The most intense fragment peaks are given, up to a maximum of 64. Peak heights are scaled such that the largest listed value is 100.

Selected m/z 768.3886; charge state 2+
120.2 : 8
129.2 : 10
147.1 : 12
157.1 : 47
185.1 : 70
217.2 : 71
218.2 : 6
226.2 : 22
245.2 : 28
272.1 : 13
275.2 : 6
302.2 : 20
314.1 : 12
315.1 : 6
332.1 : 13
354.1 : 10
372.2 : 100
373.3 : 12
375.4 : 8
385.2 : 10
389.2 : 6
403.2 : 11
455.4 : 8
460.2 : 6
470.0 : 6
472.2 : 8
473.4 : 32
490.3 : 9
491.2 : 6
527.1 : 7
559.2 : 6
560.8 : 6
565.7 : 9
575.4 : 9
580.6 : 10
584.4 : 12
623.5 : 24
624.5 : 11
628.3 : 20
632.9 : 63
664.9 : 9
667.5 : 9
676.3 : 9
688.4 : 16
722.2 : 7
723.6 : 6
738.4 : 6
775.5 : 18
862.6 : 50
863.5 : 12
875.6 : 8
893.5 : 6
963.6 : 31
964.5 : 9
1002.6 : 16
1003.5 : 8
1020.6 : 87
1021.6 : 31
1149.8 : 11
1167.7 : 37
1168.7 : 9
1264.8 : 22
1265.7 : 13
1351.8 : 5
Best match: ALSPFGTSSSQTPQK
Reliability: secure
Mods: none | Formula: C66H106N18O24 | Monoisotopic mass: 1534.7627 Da | Precursor mass error: -0.1 ppm | Bond coverage: 12 of 14 | Precursor neutral mass: 1534.763 Da
Matched peaks:
y1: 147.1
y2: 275.2
y3: 372.2
y4: 473.4
y6: 688.4
y7: 775.5
y8: 862.6
y9: 963.6
y10: 1020.6
y11: 1167.7
y12: 1264.8
y12²⁺: 632.9
y13: 1351.8
y13²⁺: 676.3
b2: 185.1
b3: 272.1
y1-H2O: 129.2
y4-H2O: 455.4
y10-H2O: 1002.6
y13-H2O²⁺: 667.5
a2: 157.1
y11²⁺ or y5-NH3: 584.4
immonium F: 120.2
y3 13C: 373.3
y8 13C: 863.5
y9 13C: 964.5
y10 13C: 1021.6
y11 13C: 1168.7
y12 13C: 1265.7

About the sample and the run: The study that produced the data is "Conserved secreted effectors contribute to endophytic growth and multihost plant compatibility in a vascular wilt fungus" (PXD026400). Origin (species): Fusarium oxysporum f. sp. lycopersici 4287. Experimental condition: strain: 4287; extract: secreted proteins, 3 kDa cutoff concentrate, in-gel trypsin digest. Digested with trypsin. Instrument used: LTQ Orbitrap Elite. Fragment tolerance: 0.5 m/z.